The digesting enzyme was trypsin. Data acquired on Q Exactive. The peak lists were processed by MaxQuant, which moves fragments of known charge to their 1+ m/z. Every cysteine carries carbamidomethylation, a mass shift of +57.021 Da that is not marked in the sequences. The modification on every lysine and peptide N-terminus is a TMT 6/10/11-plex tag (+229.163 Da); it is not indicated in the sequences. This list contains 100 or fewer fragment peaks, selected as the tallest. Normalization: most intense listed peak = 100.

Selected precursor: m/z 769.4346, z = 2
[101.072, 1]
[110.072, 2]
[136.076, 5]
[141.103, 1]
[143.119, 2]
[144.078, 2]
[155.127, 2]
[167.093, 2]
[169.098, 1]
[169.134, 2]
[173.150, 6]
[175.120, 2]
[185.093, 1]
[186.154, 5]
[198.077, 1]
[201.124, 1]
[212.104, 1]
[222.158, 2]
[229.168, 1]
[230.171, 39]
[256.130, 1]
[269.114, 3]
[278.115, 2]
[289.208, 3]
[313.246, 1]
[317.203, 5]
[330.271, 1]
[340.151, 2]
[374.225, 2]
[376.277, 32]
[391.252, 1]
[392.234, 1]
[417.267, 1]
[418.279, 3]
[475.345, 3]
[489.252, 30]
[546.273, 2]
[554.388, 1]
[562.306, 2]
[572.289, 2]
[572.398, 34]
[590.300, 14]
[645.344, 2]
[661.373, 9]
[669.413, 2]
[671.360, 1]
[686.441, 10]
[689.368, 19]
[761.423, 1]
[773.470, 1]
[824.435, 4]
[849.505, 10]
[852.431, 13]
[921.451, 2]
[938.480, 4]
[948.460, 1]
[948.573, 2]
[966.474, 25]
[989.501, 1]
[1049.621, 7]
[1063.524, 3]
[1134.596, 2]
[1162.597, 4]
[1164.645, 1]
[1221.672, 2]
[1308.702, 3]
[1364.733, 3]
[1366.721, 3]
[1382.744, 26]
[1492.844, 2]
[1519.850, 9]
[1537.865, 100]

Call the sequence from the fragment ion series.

From precursor m/z 769.4346 and charge 2+, the neutral mass comes to 1536.855 Da.

y series, C-terminal residue first, counted from water plus a proton (19.018):
y1 376.277: +357.259 = K(+229.16)
y2 475.345: +99.068 = V
y3 572.398: +97.053 = P
y4 686.441: +114.043 = N
y5 849.505: +163.064 = Y
y6 948.573: +99.068 = V
y7 1049.621: +101.048 = T
y8 1164.645: +115.024 = D
y9 1221.672: +57.027 = G
From: last y ion; to: whole peptide (MH+); difference: 316.19 = S with the terminal +229.16

Series: b; read from: N-terminus; start: a proton (1.007):
b1 317.203: +316.196 = S with the terminal +229.16
b2 374.225: +57.022 = G
b3 489.252: +115.027 = D
b4 590.300: +101.048 = T
b5 689.368: +99.068 = V
b6 852.431: +163.063 = Y
b7 966.474: +114.043 = N
b8 1063.524: +97.050 = P
b9 1162.597: +99.073 = V
Spacing between the final b ion and MH+ minus water: 357.25 = K(+229.16)

The sequence assigned to this spectrum is SGDTVYNPVK, and its computed mass is 1536.855 Da.

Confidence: near certain, 99%
Peak labels: {"y1": 376.277, "y2": 475.345, "y3": 572.398, "y4": 686.441, "y5": 849.505, "y6": 948.573, "y7": 1049.621, "y8": 1164.645, "y9": 1221.672, "b1": 317.203, "b2": 374.225, "b3": 489.252, "b4": 590.300, "b5": 689.368, "b6": 852.431, "b7": 966.474, "b8": 1063.524, "b9": 1162.597, "y3-H2O": 554.388, "y4-NH3": 669.413, "b4-H2O": 572.289, "b5-H2O": 671.360, "b7-H2O": 948.460, "a1": 289.208, "a4": 562.306, "a5": 661.373, "a6": 824.435, "a7": 938.480, "a9": 1134.596, "precursor": 1537.865, "int(TV)": 201.124, "int(NP)": 212.104, "int(YN)": 278.115, "imm Y": 136.076, "cleaved tag": 230.171}